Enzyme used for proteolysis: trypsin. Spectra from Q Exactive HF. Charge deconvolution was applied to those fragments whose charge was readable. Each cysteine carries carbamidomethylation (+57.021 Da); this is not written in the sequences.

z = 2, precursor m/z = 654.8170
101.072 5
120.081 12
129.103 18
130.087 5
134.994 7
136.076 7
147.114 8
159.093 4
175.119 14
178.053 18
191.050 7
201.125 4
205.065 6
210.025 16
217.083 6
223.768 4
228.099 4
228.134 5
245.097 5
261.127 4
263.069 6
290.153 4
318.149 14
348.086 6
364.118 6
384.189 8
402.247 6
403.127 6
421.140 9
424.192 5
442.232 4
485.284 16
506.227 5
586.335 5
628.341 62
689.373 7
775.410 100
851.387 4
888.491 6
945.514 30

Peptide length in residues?
The peptide is 11 residues long.

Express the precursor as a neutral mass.
Neutral mass = 2 × (m/z − 1.00728) = 1307.619 Da.

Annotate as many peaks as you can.
175.12 (y1); 402.25 (y3); 628.34 (y5); 775.41 (y6); 888.49 (y7); 945.51 (y8); 217.08 (b2); 364.12 (b3); 421.14 (b4); 403.13 (b4-H2O); 205.07 (M[+15.9949]G internal); 228.13 (LN internal); 263.07 (DM[+15.9949] internal); 318.15 (M[+15.9949]GI internal); 120.08 (imm(F))

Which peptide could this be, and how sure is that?
TDM[+15.9949]GIFPELNR
Certainty: near certain
Could also be: none close

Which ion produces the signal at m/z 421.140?
Identity of m/z 421.140: b4 - the first 4 residues (TDMG), charge 1+.

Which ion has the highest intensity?
The peak at m/z 775.410 is assigned to y6, which represents the last 6 residues (FPELNR), charge 1+.

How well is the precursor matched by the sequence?
The mass error is +1.1 ppm, as the calculated m/z is 654.8163.

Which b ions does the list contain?
b2, b3 and b4.